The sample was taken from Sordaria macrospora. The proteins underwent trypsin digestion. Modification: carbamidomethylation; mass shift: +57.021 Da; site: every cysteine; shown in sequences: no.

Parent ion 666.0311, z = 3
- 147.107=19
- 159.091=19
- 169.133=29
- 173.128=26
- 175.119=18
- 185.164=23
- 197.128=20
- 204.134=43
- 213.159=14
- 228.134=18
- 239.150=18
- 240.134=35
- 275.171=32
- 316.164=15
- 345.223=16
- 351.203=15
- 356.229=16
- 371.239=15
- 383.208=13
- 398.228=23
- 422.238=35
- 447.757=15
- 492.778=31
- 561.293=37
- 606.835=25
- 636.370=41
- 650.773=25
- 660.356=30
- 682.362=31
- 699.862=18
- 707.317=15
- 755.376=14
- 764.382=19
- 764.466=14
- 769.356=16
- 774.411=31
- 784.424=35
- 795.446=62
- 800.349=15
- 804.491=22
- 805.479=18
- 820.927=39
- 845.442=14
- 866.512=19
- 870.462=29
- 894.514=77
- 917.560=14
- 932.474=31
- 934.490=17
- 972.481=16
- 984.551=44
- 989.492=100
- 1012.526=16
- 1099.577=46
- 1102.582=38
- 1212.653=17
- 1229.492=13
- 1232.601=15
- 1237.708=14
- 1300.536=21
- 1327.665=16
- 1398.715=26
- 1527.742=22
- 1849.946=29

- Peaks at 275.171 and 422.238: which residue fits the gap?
  Spacing 147.067 -> phenylalanine (F), residue mass 147.068.

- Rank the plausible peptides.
  KQVIEADLDGYKTLFAGK
Probability: 0.99

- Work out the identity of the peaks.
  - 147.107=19 [?]
- 159.091=19 [?]
- 169.133=29 [?]
- 173.128=26 [?]
- 175.119=18 [?]
- 185.164=23 [internal-VI-CO]
- 197.128=20 [?]
- 204.134=43 [y2]
- 213.159=14 [internal-VI]
- 228.134=18 [internal-QV]
- 239.150=18 [b2-H2O]
- 240.134=35 [b2-NH3]
- 275.171=32 [y3]
- 316.164=15 [?]
- 345.223=16 [?]
- 351.203=15 [?]
- 356.229=16 [b3]
- 371.239=15 [?]
- 383.208=13 [?]
- 398.228=23 [?]
- 422.238=35 [y4]
- 447.757=15 [?]
- 492.778=31 [y9(2+)]
- 561.293=37 [?]
- 606.835=25 [y11(2+)]
- 636.370=41 [y6]
- 650.773=25 [?]
- 660.356=30 [parent-NH3(3+)]
- 682.362=31 [?]
- 699.862=18 [y13(2+)]
- 707.317=15 [?]
- 755.376=14 [y14-H2O(2+)]
- 764.382=19 [y14(2+)]
- 764.466=14 [y7]
- 769.356=16 [?]
- 774.411=31 [?]
- 784.424=35 [b7]
- 795.446=62 [?]
- 800.349=15 [?]
- 804.491=22 [?]
- 805.479=18 [?]
- 820.927=39 [y15(2+)]
- 845.442=14 [?]
- 866.512=19 [?]
- 870.462=29 [y16(2+)]
- 894.514=77 [?]
- 917.560=14 [?]
- 932.474=31 [?]
- 934.490=17 [y17(2+)]
- 972.481=16 [?]
- 984.551=44 [y9]
- 989.492=100 [?]
- 1012.526=16 [b9]
- 1099.577=46 [y10]
- 1102.582=38 [?]
- 1212.653=17 [y11]
- 1229.492=13 [?]
- 1232.601=15 [b11]
- 1237.708=14 [?]
- 1300.536=21 [?]
- 1327.665=16 [y12]
- 1398.715=26 [y13]
- 1527.742=22 [y14]
- 1849.946=29 [b17]
Probable second peptide in the scan: GRPGGGSLLVLGSANVGESLR, charge 3, m/z 666.04; its peaks: y1 175.119, y5 561.293, b8 682.362, y7 774.411, b9 795.446, y8 845.442, b10 894.514, y9 932.474, y10 989.492, y11 1102.582